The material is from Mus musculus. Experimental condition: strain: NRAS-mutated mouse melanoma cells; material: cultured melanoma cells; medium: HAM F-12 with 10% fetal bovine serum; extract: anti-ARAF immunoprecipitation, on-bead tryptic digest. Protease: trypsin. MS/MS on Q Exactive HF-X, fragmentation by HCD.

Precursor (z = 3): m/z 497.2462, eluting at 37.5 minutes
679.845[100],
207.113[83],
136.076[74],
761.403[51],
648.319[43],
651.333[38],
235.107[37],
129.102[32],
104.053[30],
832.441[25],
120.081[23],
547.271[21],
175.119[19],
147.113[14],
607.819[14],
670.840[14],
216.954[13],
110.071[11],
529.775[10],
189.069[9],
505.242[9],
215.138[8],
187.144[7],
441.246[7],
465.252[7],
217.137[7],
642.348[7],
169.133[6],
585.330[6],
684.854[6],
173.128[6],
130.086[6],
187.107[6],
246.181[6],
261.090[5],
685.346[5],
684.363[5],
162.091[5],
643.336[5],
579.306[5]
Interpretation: MGSGVERMGPAIER
Match confidence: confident
Calculated monoisotopic mass: 1488.7177 Da
Error: -0.6 ppm
Matched intensity: 32%
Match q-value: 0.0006
Protein match: Heterogeneous nuclear ribonucleoprotein M (Hnrnpm, Q9D0E1)
Position in protein: 510-523
Measured neutral mass: 1488.717 Da
Peak labels: [(104.053, "M immonium"), (175.119, "y1"), (189.069, "b2"), (465.252, "y8²⁺"), (529.775, "y9²⁺"), (579.306, "y10²⁺"), (585.330, "y5"), (607.819, "y11²⁺"), (651.333, "y12²⁺"), (670.840, "y13-H2O²⁺"), (679.845, "y13²⁺")]